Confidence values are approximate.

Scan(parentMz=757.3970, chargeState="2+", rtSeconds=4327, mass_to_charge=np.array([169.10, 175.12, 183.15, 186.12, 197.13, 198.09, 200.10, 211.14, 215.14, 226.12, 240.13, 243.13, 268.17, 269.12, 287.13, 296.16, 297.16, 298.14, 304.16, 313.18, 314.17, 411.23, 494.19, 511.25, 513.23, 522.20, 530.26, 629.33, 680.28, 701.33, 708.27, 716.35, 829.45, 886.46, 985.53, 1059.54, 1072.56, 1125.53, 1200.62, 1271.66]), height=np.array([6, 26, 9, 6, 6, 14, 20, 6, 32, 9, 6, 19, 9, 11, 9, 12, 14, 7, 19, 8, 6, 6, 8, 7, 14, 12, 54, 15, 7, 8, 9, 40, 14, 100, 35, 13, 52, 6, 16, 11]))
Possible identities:
1. ELAQSVGLSVPEER (0.99)
Theoretical neutral mass: 1512.7784 Da | Matched intensity: 75% | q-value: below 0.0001 | Protein match: DNA primase (dnaG, Q1LK42) | Location: 85-98 | Taxon: Cupriavidus metallidurans | Neutral mass: 1512.779 Da | Stretches of unproven order: E1-L2, P11-E12
Annotation:
175.12: y_1
197.13: internal VP
200.10: internal AQ
215.14: a_2
243.13: b_2
287.13: y_2-NH3
296.16: b_3-H2O
304.16: y_2
313.18: internal LAQ
314.17: b_3
511.25: b_5-H2O
513.23: y_4-NH3
530.26: y_4
629.33: y_5
716.35: y_6
829.45: y_7
886.46: y_8
985.53: y_9
1072.56: y_10
1200.62: y_11
1271.66: y_12

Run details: Origin (species): Cupriavidus metallidurans CH34. Recorded for this sample: medium: Tris-buffered mineral salt medium with sodium gluconate. Peptides were generated by digestion with trypsin. For these measurements the instrument was Orbitrap Exploris 480 and fragmentation was done by HCD.